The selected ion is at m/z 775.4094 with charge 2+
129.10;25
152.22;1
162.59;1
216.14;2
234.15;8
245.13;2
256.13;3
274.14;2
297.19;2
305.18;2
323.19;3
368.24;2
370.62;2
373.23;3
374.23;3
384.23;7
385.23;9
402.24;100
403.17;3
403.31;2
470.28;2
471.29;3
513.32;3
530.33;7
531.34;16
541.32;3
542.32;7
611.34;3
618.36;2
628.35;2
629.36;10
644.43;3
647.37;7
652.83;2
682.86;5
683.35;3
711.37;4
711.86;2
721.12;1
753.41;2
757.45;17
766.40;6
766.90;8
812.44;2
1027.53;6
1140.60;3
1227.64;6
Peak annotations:
m/z 618.36: y6
m/z 812.44: y8 +GH
m/z 1027.53: y10 +TN
m/z 1140.60: y11 +L
m/z 1227.64: y12 +S
m/z 682.86: y13 2+ +H
m/z 711.37: y14 2+ +G
m/z 323.19: b3 +KGH
m/z 652.83: b13 2+
m/z 305.18: b3-H2O
m/z 766.40: precursor-H2O 2+
m/z 766.90: precursor-NH3 2+
Call: KGHSLTNGHVAAMAR (probable, 90%)
PTMs: none
Theoretical neutral mass: 1548.7943 Da
Precursor error: +6.4 ppm
Source protein: PHP domain-containing protein (C3Y92_07795, A0A4P6HKI3)
Residues: 148-162
Neutral mass: 1548.804 Da
Stretches of unproven order: T6-N7, G8-H9, V10-M13, A14-R15

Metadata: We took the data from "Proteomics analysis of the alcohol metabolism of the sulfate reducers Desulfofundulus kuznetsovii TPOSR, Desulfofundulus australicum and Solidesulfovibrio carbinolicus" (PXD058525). Experimental condition: material: cells; genotype: wild type; treatment: electron donor: ethanol; dose: 20 mM; medium: sulfate basal medium with cobalt and vitamin B12; time: mid-exponential phase. Cleaved with trypsin. Run on Orbitrap Exploris 480, fragmented with HCD.